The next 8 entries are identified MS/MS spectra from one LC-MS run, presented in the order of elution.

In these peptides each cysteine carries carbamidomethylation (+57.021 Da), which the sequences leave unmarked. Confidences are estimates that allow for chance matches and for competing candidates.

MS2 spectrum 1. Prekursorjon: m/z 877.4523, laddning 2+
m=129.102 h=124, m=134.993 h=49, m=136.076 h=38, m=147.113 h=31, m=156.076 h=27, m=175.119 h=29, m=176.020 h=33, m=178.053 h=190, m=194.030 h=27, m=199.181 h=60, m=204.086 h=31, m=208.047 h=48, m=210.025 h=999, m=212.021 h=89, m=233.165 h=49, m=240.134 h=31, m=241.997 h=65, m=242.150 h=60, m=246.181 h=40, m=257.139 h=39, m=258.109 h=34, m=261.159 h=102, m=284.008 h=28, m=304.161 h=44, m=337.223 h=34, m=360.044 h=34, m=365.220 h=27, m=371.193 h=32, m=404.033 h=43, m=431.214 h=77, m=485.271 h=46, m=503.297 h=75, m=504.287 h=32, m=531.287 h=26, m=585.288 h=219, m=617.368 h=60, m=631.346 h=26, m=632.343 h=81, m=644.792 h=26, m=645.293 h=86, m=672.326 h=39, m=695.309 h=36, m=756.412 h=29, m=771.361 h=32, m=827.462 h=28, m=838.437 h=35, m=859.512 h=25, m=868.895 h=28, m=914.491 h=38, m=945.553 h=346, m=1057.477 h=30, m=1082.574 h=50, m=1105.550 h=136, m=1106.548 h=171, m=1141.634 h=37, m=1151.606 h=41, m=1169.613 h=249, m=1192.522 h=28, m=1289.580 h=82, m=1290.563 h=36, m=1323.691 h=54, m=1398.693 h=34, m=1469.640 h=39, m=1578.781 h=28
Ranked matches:
1. LIEEVSRSPASPGPLSD: probable, 90%
Assignments:
  199.181 a(2)
  431.214 y(4)
  585.288 y(6)
  672.326 y(7)
  827.462 b(7)
  914.491 b(8)
  1082.574 b(10)
  1151.606 b(11)-H2O
  1169.613 b(11)
  1323.691 b(13)
  1398.693 y(14)

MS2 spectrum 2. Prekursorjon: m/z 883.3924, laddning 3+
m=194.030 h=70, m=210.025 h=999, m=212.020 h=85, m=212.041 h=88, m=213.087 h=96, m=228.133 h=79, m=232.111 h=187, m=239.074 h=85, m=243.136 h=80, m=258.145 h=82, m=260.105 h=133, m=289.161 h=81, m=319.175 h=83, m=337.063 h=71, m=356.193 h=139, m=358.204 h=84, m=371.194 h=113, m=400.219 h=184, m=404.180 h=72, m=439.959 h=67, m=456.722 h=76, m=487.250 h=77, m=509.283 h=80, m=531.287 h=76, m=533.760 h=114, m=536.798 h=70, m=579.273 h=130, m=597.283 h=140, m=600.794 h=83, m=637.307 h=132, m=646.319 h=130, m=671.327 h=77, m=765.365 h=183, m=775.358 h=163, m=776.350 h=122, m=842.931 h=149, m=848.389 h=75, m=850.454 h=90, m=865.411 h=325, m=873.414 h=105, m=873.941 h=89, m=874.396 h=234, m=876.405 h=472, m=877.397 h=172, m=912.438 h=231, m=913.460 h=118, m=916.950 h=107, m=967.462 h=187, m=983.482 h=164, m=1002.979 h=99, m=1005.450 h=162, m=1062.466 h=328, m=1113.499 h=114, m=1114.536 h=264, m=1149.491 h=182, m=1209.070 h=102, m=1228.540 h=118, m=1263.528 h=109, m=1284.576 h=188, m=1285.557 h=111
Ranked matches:
1. CVLSHPAFATADDNSGETEDELNR: confident, 99%
Protein: Tetrapyrrole-binding protein, chloroplastic (GUN4, Q9LX31)
Species: Arabidopsis thaliana
Assignments:
  232.111 a(2)
  260.105 b(2)
  289.161 y(2)
  456.722 b(8)++
  531.287 y(4)
  533.760 b(10)-H2O++
  579.273 b(5)-H2O
  597.283 b(5)
  646.319 y(5)
  765.365 b(7)
  775.358 y(6)
  876.405 y(7)
  877.397 prec-H2O+++
  912.438 b(8)
  983.482 b(9)
  1005.450 y(8)
  1062.466 y(9)
  1149.491 y(10)
  1228.540 b(23)-H2O++
  1263.528 y(11)

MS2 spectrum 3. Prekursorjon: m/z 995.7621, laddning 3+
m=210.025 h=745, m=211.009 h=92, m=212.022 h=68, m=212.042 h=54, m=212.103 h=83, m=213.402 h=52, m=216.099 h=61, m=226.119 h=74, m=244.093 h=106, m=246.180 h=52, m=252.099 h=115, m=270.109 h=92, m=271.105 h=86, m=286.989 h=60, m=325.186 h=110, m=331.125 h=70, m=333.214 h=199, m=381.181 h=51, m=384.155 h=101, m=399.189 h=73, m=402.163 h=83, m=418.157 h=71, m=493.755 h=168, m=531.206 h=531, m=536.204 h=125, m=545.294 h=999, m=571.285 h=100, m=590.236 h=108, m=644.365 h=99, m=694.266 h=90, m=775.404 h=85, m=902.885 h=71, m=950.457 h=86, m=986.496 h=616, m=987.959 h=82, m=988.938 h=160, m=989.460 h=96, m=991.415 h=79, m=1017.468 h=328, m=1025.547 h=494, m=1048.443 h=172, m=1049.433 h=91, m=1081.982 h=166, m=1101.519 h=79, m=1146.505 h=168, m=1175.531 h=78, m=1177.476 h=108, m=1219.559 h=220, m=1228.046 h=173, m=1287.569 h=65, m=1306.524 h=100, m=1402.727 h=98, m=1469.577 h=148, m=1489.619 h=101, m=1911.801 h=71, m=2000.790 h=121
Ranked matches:
1. [Acetyl]-ASSNEYEEGPGERESGYDPNMVPDSVK: confident, 99%
Assignments:
  212.103 PN internal
  216.099 NE-CO internal
  244.093 NE internal
  246.180 y(2)
  270.109 b(3)-H2O
  331.125 SNE internal
  333.214 y(3)
  384.155 b(4)-H2O
  399.189 VPDS internal
  402.163 b(4)
  418.157 SSNE internal
  493.755 y(9)++
  531.206 b(5)
  536.204 NEYE internal
  545.294 y(5)
  644.365 y(6)
  694.266 b(6)
  775.404 y(7)
  986.496 y(9)
  988.938 y(18)++
  1017.468 y(19)++
  1081.982 y(20)++
  1101.519 y(10)
  1146.505 y(21)++
  1228.046 y(22)++

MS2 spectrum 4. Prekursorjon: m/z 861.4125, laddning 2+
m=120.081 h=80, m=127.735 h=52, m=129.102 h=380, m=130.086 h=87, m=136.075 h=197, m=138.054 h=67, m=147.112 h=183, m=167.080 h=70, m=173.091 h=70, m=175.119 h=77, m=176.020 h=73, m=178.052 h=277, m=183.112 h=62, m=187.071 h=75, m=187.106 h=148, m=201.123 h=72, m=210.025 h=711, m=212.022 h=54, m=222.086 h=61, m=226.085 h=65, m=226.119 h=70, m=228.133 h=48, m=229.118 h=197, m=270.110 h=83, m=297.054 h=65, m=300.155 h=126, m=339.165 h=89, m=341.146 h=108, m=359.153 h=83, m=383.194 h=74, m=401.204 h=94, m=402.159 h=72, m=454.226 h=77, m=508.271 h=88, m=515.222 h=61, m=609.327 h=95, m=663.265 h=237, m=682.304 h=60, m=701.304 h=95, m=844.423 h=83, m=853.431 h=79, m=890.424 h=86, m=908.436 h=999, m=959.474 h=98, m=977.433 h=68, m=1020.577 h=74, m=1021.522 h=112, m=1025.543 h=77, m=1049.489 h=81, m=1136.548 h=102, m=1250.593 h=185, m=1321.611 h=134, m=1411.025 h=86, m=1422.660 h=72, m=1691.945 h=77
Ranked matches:
1. LDATANDIPSDTFDVK: confident, 99%
Assignments:
  120.081 F immonium
  129.102 y(1)-H2O
  130.086 y(1)-NH3
  147.112 y(1)
  173.091 AT internal
  187.071 DA internal
  201.123 a(2)
  229.118 b(2)
  300.155 b(3)
  359.153 DATA internal
  383.194 b(4)-H2O
  401.204 b(4)
  402.159 TAND internal
  454.226 b(5)-H2O
  508.271 y(4)
  609.327 y(5)
  663.265 PSDTFD internal
  701.304 b(7)
  890.424 y(8)-H2O
  908.436 y(8)
  1021.522 y(9)
  1136.548 y(10)
  1250.593 y(11)
  1321.611 y(12)
  1422.660 y(13)

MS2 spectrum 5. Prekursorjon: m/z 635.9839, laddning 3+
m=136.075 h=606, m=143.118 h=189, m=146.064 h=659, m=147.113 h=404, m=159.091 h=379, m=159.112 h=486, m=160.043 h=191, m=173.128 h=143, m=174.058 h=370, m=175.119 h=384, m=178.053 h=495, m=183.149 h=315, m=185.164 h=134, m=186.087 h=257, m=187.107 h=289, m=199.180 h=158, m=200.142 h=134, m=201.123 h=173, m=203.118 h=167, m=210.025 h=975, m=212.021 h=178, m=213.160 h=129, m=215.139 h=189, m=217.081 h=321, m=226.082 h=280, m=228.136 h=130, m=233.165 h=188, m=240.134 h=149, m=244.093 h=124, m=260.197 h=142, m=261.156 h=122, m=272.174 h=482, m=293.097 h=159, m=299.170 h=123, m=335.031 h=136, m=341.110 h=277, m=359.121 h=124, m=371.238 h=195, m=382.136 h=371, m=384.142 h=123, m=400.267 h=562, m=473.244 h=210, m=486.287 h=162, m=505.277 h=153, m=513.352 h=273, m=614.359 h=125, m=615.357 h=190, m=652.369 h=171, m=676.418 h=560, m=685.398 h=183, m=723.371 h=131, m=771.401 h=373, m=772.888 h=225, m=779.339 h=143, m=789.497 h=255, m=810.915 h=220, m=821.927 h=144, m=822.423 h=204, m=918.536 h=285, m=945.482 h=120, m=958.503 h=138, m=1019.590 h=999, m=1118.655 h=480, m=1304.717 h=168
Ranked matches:
1. [Acetyl]-MENDAGQVTELYIPRK: confident, 99%
Protein: Small ribosomal subunit protein eS21z (RPS21B, Q9M337)
Species: Arabidopsis thaliana
Assignments:
  136.075 Y immonium
  146.064 a(1)
  147.113 y(1)
  174.058 b(1)
  244.093 DAG internal
  341.110 END-H2O internal
  359.121 END internal
  400.267 y(3)
  513.352 y(4)
  615.357 y(10)-NH3++
  652.369 y(11)++
  676.418 y(5)
  789.497 y(6)
  918.536 y(7)
  1019.590 y(8)
  1118.655 y(9)

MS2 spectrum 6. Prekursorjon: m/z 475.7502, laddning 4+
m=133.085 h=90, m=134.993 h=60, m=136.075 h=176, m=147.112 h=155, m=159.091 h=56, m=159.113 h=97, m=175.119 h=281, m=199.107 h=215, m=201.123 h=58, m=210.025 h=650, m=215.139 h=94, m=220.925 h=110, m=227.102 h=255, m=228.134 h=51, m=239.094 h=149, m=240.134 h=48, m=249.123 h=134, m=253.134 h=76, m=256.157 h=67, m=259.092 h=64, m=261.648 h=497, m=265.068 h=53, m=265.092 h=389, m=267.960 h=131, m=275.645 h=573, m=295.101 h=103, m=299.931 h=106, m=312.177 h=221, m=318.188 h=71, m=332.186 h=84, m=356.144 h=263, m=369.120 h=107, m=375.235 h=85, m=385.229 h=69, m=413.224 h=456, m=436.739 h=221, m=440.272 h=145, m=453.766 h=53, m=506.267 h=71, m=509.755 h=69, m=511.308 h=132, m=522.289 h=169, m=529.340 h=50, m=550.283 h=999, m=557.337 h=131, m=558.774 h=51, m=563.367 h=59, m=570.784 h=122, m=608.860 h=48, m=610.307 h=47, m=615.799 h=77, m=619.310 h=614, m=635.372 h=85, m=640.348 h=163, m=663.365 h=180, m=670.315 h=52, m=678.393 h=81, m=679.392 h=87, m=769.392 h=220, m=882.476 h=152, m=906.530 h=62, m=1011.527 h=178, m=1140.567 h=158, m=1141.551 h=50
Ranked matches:
1. RAGQHIPEELEEAKHR: confident, 99%
Protein: Oleosin 5 (At3g01570, Q9SS98)
Species: Arabidopsis thaliana
Assignments:
  175.119 y(1)
  199.107 PE-CO internal
  227.102 PE internal
  256.157 y(4)++
  259.092 EE internal
  275.645 b(5)++
  312.177 y(2)
  332.186 b(6)++
  356.144 PEE internal
  385.229 a(4)
  413.224 b(4)
  440.272 y(3)
  506.267 y(8)++
  509.755 b(9)++
  511.308 y(4)
  522.289 a(5)
  550.283 b(5)
  570.784 y(9)++
  610.307 y(10)-H2O++
  619.310 y(10)++
  635.372 a(6)
  640.348 y(5)
  663.365 b(6)
  769.392 y(6)
  882.476 y(7)
  1011.527 y(8)
  1140.567 y(9)

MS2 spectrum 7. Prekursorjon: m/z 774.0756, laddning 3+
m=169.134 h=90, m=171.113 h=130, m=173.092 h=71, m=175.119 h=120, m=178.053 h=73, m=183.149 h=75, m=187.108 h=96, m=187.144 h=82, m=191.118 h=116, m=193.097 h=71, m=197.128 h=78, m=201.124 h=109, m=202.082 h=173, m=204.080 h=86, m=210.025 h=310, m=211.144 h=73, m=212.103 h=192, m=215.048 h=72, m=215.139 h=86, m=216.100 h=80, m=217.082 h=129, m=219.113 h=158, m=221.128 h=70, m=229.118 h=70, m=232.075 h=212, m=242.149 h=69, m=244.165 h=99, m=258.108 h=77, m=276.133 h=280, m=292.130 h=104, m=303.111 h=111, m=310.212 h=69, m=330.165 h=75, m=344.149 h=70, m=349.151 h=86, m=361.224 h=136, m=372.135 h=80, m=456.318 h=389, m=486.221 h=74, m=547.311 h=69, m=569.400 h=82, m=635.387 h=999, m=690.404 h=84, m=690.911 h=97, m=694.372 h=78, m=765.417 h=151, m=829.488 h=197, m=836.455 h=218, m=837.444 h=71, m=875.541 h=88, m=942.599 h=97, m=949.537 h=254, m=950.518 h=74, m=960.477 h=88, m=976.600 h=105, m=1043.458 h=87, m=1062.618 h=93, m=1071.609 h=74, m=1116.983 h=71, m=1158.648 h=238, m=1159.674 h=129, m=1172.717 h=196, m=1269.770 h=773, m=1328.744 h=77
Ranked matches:
1. ACASLEAGYQPPVTFVVVQKR: probable, 90%
Assignments:
  175.119 y(1)
  204.080 a(2)
  232.075 b(2)
  258.108 EAG internal
  292.130 AGY internal
  303.111 b(3)
  330.165 SLE internal
  349.151 GYQ internal
  372.135 b(4)-H2O
  635.387 y(11)++
  690.404 y(12)-H2O++
  690.911 y(12)-NH3++
  836.455 y(15)-NH3++
  875.541 y(7)
  976.600 y(8)
  1172.717 y(10)
  1269.770 y(11)

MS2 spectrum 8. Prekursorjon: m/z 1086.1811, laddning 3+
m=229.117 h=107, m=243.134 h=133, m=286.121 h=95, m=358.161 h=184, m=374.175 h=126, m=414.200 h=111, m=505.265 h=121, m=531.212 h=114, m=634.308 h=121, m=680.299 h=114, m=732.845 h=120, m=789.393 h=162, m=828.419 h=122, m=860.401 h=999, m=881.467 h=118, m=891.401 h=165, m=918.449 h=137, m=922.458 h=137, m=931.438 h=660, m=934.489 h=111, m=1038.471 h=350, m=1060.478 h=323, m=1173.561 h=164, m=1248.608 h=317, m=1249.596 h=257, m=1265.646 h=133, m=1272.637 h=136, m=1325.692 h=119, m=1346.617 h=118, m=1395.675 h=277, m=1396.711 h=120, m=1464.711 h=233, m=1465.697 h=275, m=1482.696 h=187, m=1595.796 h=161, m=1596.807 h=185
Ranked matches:
1. [Acetyl]-MDLEFGRFPIFSILEDMLEAPEEQTEK: confident, 99%
Protein: 17.7 kDa class II heat shock protein (HSP17.7, O81822)
Species: Arabidopsis thaliana
Assignments:
  229.117 DL internal
  243.134 LE internal
  358.161 DLE internal
  374.175 a(3)
  505.265 y(4)
  531.212 b(4)
  634.308 y(5)
  732.845 b(12)-H2O++
  789.393 b(13)-H2O++
  860.401 y(7)
  891.401 b(7)
  931.438 y(8)
  1038.471 b(8)
  1060.478 y(9)
  1173.561 y(10)
  1248.608 b(10)
  1395.675 b(11)
  1464.711 b(12)-H2O
  1465.697 b(12)-NH3
  1482.696 b(12)
  1595.796 b(13)
  1596.807 b(13) isotope

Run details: Organism: Arabidopsis thaliana. Sample details: material: seedlings, GFP immunoprecipitate. Digest: trypsin. Instrument used: Q Exactive Plus.